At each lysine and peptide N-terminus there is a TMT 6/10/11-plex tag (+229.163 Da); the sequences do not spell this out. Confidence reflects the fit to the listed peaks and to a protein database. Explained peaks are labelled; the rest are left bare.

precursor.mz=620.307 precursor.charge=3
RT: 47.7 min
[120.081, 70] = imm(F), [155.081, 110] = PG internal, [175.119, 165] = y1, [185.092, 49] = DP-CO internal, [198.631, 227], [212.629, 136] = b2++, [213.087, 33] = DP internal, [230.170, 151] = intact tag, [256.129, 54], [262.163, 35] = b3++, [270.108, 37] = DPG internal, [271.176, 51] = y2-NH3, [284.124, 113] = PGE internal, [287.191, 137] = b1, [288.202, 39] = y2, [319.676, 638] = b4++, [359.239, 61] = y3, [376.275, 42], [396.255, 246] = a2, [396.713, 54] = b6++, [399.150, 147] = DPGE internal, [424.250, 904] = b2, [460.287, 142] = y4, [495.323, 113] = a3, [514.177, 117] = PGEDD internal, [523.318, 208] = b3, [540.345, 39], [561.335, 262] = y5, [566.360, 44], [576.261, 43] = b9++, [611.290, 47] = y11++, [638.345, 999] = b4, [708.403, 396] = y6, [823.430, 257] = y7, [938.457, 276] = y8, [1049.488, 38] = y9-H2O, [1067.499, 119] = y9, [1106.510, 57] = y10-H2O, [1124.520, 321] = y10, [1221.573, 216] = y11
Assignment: GHVDPGEDDFTTALR
Reliability: secure
Modified residues: only the fixed ones
Matched intensity: 94%
Bonds covered: 14 of 14
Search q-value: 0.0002
Precursor neutral mass: 1857.899 Da
Order taken from the database: none

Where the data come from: The sample under study is from Drosophila melanogaster. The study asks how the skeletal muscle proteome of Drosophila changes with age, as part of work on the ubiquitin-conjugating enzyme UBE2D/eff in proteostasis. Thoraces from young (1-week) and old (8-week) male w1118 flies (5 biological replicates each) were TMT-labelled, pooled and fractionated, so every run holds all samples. Proteins were subjected to digestion with trypsin. MS/MS on Orbitrap Fusion, fragmentation by HCD.